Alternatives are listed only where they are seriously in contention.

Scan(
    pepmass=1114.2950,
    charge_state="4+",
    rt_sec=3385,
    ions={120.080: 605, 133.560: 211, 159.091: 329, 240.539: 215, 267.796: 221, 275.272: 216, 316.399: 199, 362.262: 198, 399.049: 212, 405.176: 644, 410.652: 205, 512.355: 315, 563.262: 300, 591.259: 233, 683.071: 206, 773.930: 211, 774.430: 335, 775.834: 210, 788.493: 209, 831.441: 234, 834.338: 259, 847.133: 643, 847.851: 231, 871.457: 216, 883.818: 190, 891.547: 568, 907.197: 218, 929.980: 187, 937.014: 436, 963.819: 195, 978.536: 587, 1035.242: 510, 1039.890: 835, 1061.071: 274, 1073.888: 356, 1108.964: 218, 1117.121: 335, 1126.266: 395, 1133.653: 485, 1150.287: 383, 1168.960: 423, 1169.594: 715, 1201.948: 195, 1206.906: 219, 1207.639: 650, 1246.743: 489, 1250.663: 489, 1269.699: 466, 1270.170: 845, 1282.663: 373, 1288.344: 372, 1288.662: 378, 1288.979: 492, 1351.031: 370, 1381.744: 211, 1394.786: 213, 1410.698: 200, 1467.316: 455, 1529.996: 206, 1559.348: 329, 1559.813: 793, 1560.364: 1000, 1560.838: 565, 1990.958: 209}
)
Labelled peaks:
891.547	y7
1133.653	y9 +NQ
1246.743	y10 +L
773.930	y12^2+ +YH
831.441	y13^2+ +D
1117.121	y18^2+
1269.699	y21^2+ +PAH
1467.316	y25^2+
978.536	y25^3+
1559.348	y27^2+ +PS
1039.890	y27^3+
1126.266	y30^3+ +GTT
1168.960	y32^3+ +GA
1288.344	y35^3+ +NED
405.176	b4
591.259	b5 +W
834.338	b7 +NE
1381.744	y23-NH3^2+
563.262	a5
120.080	immonium F
159.091	immonium W
774.430	y12^2+ isotope
Putative peptide: AGFEWNEDGAGTTPSPGLQPAHLTFPLDYHLNQPFIFVLR at M+1
Reliability: 0.70
Also possible: AGFEWN(deam)EDGAGTTPSPGLQPAHLTFPLDYHLNQPFIFVLR, probability 0.15
Source protein: Pigment epithelium-derived factor (SERPINF1, P36955)
Protein's organism: Homo sapiens
Measured neutral mass: 4453.151 Da (M+1 peak)

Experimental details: In terms of species, the sample is from Homo sapiens. The sample was digested using trypsin. Ions fragmented via HCD.